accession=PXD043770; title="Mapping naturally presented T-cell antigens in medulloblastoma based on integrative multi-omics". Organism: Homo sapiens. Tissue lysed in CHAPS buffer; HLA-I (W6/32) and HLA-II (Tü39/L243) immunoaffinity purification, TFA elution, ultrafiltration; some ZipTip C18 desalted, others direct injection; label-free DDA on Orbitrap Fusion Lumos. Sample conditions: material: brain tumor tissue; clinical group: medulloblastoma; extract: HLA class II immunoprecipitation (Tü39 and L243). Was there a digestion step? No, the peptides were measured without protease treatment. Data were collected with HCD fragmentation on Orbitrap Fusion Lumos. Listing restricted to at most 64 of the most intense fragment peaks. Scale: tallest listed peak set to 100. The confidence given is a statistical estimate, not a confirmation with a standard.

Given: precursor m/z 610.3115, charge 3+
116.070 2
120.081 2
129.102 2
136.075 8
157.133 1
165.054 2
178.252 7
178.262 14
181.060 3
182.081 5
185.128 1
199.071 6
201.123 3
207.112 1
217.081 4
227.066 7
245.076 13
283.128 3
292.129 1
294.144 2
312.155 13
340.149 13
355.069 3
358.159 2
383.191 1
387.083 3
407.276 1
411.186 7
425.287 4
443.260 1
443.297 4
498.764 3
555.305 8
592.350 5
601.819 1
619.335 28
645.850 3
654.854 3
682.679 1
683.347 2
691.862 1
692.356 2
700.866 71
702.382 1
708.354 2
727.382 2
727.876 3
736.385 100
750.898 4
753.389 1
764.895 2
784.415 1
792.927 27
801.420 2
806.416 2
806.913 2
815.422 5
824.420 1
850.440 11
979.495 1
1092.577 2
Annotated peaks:
ion	m/z
y1 +Y	182.08
y2 +T	283.13
y6	753.39
y8++ +SR	498.76
y9++ +L	555.31
y10++ +Q	619.34
y11++ +Y	700.87
y12++ +A	736.39
y13++ +I	792.93
y14++ +D	850.44
b2 +ED	245.08
b3 +I	358.16
b14++	824.42
y8-NH3	979.50
y9-NH3	1092.58
y11-H2O++	691.86
y11-NH3++	692.36
y12-H2O++	727.38
y12-NH3++	727.88
y13-NH3++	784.42
b2-H2O	227.07
b3-H2O	340.15
b4-H2O	411.19
b12-H2O++	708.35
b13-H2O++	764.90
b14-H2O++	815.42
a2	217.08
IA-CO internal	157.13
IA internal	185.13
LS internal	201.12
YQ internal	292.13
imm Y	136.08
Proposed sequence: EDIAYQLSRSRNITY
Probability correct: 99%
Other possibilities: -
Modified residues: none
Theoretical neutral mass: 1827.9115 Da
Error: +0.6 ppm
Explained intensity: 78%
Backbone bonds with an ion: 10 of 14
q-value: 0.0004
Species: Homo sapiens
Neutral mass: 1827.913 Da
Residues whose order the peaks leave open: S8-R9, S10-I13